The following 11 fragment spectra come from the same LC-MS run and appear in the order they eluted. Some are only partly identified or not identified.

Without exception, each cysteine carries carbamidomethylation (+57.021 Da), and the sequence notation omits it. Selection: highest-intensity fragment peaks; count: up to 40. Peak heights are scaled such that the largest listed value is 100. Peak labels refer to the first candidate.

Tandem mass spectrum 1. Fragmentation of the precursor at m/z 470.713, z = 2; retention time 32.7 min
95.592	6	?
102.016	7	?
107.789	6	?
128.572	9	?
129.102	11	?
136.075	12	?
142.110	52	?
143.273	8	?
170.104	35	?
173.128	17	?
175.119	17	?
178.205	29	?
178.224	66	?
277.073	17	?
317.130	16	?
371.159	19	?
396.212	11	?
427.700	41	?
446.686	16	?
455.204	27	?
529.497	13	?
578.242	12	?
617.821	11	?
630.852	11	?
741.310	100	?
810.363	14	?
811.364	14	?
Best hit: no confident match

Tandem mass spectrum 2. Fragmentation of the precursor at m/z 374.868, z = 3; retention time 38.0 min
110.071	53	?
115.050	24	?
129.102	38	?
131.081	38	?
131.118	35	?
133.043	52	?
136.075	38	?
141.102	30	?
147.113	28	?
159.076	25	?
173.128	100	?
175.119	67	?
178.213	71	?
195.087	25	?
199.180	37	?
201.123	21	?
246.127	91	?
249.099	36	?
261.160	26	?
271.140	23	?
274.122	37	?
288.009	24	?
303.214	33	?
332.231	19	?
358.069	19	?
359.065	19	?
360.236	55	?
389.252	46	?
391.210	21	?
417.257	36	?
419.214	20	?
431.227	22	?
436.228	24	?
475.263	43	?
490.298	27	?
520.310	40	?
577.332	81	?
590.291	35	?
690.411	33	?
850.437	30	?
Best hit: no peptide assigned

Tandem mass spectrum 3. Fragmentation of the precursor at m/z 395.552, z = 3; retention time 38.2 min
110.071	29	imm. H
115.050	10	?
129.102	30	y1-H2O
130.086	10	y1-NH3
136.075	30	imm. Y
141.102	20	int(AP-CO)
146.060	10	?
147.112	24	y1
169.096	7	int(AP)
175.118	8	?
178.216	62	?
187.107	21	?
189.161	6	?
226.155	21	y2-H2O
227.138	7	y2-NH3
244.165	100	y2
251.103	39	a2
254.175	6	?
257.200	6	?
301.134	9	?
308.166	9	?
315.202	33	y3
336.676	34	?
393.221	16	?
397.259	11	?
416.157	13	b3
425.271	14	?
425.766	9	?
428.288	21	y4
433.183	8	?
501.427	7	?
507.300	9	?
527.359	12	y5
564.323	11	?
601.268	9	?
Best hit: DYHK[+114.0429]VLAPK
Match probability: 98%
Intensity explained: 59%
Bonds covered: 6 of 8
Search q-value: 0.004
Order not fixed by the main ion series: D1-H3

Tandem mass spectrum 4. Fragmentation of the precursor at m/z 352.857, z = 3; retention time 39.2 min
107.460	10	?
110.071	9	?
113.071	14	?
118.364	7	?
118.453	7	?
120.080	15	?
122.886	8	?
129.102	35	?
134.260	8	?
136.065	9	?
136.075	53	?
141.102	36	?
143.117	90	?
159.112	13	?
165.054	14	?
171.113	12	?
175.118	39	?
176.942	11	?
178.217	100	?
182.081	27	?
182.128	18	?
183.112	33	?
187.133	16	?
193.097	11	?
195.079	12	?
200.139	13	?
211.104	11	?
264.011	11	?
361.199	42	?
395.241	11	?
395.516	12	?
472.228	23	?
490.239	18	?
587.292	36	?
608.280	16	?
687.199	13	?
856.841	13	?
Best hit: no confident match

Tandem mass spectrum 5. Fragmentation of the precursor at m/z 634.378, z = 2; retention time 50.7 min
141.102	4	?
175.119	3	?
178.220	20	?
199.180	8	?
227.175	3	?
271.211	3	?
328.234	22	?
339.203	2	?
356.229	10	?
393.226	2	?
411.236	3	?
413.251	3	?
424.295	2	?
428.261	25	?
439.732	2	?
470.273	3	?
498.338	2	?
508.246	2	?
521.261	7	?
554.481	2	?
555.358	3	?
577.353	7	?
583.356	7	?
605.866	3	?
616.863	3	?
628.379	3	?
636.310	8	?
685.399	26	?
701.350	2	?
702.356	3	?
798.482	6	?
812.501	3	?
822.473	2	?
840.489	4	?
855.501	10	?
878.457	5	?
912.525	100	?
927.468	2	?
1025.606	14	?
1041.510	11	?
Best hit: no confident match

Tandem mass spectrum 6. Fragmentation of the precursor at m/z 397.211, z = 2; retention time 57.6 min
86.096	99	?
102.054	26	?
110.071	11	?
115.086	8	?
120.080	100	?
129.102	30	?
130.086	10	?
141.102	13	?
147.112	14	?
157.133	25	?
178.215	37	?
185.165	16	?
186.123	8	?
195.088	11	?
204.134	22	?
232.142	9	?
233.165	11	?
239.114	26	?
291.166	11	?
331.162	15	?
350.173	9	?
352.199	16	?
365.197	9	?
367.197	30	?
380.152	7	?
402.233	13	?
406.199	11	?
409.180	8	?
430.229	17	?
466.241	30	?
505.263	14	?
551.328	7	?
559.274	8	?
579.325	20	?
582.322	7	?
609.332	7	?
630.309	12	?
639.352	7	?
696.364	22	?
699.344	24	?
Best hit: unassigned

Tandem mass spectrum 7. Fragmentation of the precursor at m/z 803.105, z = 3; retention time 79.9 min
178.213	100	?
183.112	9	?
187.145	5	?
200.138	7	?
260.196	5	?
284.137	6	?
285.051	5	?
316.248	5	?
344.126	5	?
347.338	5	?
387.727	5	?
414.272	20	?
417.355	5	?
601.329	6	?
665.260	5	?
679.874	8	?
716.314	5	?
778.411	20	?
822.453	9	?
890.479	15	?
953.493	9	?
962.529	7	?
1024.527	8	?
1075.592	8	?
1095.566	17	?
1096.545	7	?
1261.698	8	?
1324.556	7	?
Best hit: no confident match

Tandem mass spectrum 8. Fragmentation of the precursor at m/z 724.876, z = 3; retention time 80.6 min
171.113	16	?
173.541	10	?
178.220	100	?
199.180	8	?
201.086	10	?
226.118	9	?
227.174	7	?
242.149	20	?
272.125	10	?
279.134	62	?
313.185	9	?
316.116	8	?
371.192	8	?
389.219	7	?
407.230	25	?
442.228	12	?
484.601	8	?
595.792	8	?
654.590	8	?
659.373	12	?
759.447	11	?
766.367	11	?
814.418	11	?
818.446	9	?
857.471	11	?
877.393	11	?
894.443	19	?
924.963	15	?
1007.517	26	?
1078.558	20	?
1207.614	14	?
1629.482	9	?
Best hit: no peptide assigned

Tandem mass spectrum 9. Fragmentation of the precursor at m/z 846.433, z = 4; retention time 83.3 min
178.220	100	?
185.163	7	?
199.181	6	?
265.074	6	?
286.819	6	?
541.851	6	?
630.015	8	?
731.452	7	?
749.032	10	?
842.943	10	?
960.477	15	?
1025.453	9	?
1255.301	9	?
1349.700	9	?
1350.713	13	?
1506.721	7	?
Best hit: not identified

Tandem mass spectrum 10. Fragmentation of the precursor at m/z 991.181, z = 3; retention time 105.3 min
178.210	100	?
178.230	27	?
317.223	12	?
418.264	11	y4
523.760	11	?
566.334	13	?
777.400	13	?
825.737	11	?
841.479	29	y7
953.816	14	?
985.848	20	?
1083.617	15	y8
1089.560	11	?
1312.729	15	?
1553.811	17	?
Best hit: GKENQLQLSCFINQEVK[+114.0429]YLFTGLK
Match probability: 60%

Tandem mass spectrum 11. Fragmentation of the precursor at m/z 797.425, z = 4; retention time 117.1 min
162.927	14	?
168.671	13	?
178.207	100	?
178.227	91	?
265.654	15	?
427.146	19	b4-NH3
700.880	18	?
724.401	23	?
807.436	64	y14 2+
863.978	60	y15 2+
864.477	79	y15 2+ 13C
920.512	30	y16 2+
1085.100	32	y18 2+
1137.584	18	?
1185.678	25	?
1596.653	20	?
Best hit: QGEEVFQSLSK[+114.0429]ILDVASLEVLNEVNRR
Match probability: 60%

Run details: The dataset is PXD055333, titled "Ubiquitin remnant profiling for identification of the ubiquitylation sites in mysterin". The sample was sourced from Homo sapiens. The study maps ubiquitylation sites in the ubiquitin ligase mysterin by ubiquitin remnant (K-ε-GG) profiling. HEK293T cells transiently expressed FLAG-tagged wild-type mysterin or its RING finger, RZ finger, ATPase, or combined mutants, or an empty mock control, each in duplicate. Conditions of this sample: strain: HEK293T; material: cells; genotype: mysterin RING finger mutant (H4014N) overexpression; extract: K-ε-GG ubiquitin remnant peptide enrichment. Enzyme used for proteolysis: trypsin. Data were collected with HCD fragmentation on Orbitrap Fusion Lumos.